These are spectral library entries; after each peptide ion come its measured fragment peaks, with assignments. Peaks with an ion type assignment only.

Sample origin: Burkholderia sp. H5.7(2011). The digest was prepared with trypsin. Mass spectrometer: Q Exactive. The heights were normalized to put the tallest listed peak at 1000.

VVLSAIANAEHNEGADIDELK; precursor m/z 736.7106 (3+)
157.1329 53 = int. AI-CO, 171.1486 1000 = a2, 173.1273 42 = int. LS-CO, 183.1118 51 = int. LS-H2O, 185.1278 34 = int. AI, 185.1646 48 = int. VL-CO,
186.0870 36 = int. AN, 199.1435 745 = b2, 201.1230 91 = int. LS, 213.1592 38 = int. VL, 242.1859 35 = y2-H2O, 245.0761 35 = int. DE,
254.1491 157 = int. LSA-H2O, 260.1961 194 = y2, 272.1595 125 = int. LSA, 312.2271 85 = b3, 343.1948 42 = int. SAIA, 371.2265 107 = y3-H2O,
385.2433 33 = int. LSAI, 389.2379 83 = y3, 399.2588 27 = b4, 452.2859 41 = b5-H2O, 470.2941 35 = b5, 504.2641 102 = y4,
617.3495 138 = y5, 620.7922 68 = y11(2+), 720.8294 26 = y13(2+), 721.3318 37 = y13(2+) M+1, 732.3726 49 = y6, 777.8557 94 = y14(2+),
778.3517 125 = y14(2+) M+1, 804.8580 46 = y15-NH3(2+), 805.3660 67 = y15-NH3(2+) M+1, 813.3702 163 = y15(2+), 813.8723 296 = y15(2+) M+1, 860.4333 106 = y8,
869.9122 95 = y16(2+), 905.4310 84 = y17(2+), 940.4392 59 = y18-NH3(2+), 948.9558 149 = y18(2+), 989.4742 70 = y9, 996.9825 65 = y19-NH3(2+),
1005.4915 151 = y19(2+), 1103.5195 132 = y10, 1240.5776 125 = y11, 1369.6193 61 = y12, 1625.7258 46 = y15
Confidence: very strong, 99%

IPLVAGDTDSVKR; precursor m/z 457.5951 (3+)
101.0716 67 = int. AG-CO, 129.0662 45 = int. AG, 143.1182 260 = int. VA-CO, 158.0930 52 = y1-NH3, 159.1133 37 = int. SV-CO, 171.1135 195 = int. VA,
175.1194 481 = y1, 183.1496 1000 = a2, 185.1654 403 = int. LV-CO, 187.1084 22 = int. SV, 211.1444 770 = b2, 213.1605 205 = int. LV,
217.0828 23 = int. DT, 228.1356 62 = int. VAG, 244.0936 62 = int. AGD, 245.1611 99 = y4(2+), 284.1970 46 = int. LVA, 302.6750 39 = y5(2+),
303.2144 117 = y2, 310.2130 193 = int. PLV, 324.2281 50 = b3, 343.1619 43 = int. VAGD, 344.1959 41 = y6-H2O(2+), 353.1982 212 = y6(2+),
381.2520 72 = int. PLVA, 402.2808 86 = y3, 410.7126 60 = y7(2+), 419.8987 307 = y12(3+), 430.2163 60 = y8-H2O(2+), 439.2223 308 = y8(2+),
465.7363 114 = y9-H2O(2+), 474.7419 706 = y9(2+), 489.3151 297 = y4, 515.2716 43 = y10-H2O(2+), 524.2755 562 = y10(2+), 553.2955 88 = int. PLVAGD,
580.8183 147 = y11(2+), 604.3427 275 = y5, 629.3438 84 = y12(2+), 705.3925 209 = y6, 820.4154 104 = y7, 877.4384 478 = y8,
948.4755 667 = y9, 1047.5493 155 = y10
Confidence: very strong, 99%

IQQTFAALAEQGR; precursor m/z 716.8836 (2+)
101.0715 265 = imm. Q, 120.0811 274 = imm. F, 175.1195 220 = y1, 214.1559 84 = a2, 225.1236 371 = b2-NH3, 232.1402 134 = y2,
242.1501 1000 = b2, 353.1824 36 = b3-NH3, 360.1992 275 = y3, 370.2089 180 = b3, 453.2495 71 = b4-H2O, 489.2401 249 = y4,
560.2787 533 = y5, 673.3641 453 = y6, 744.3991 646 = y7, 815.4378 666 = y8, 962.5068 411 = y9, 1063.5577 377 = y10,
1173.6024 35 = y11-H2O, 1191.6062 313 = y11
Confidence: very strong, 99%

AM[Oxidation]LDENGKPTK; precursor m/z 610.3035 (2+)
129.1026 144 = y1-H2O, 155.0822 201 = b2-CH4SO, 219.0802 1000 = b2, 345.2159 521 = y3, 447.1917 119 = b4, 530.3369 131 = y5,
578.3085 483 = precursor-CH4SO(2+), 601.2870 129 = precursor-H2O(2+), 644.3847 134 = y6, 773.4245 231 = y7, 888.4387 414 = y8, 1001.5226 784 = y9
Confidence: very strong, 99%

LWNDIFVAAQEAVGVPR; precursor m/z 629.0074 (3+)
143.0815 48 = int. AA, 159.0920 53 = imm. W, 171.1133 42 = int. VA, 175.1196 169 = y1, 197.1308 29 = int. VP, 200.1037 162 = int. AQ,
230.0774 32 = int. ND, 255.1457 235 = y2-NH3, 258.1092 137 = int. QE, 271.1405 50 = int. AAQ, 272.1725 625 = y2, 300.1710 167 = b2,
329.1457 113 = int. AQE, 343.1609 108 = int. NDI, 371.2422 104 = y3, 416.1558 90 = int. WND, 419.2351 115 = y8-H2O(2+), 428.2624 1000 = y4,
527.3307 577 = y5, 529.2458 182 = b4, 598.3688 727 = y6, 614.3300 60 = a5, 642.3261 124 = b5, 727.4122 482 = y7,
772.3707 42 = b6-NH3, 789.3878 186 = b6, 838.4462 106 = y8-NH3, 855.4699 297 = y8, 871.4450 49 = b7-NH3, 888.4612 161 = b7,
926.5093 193 = y9, 959.5016 57 = b8, 997.5402 200 = y10
Confidence: very strong, 99%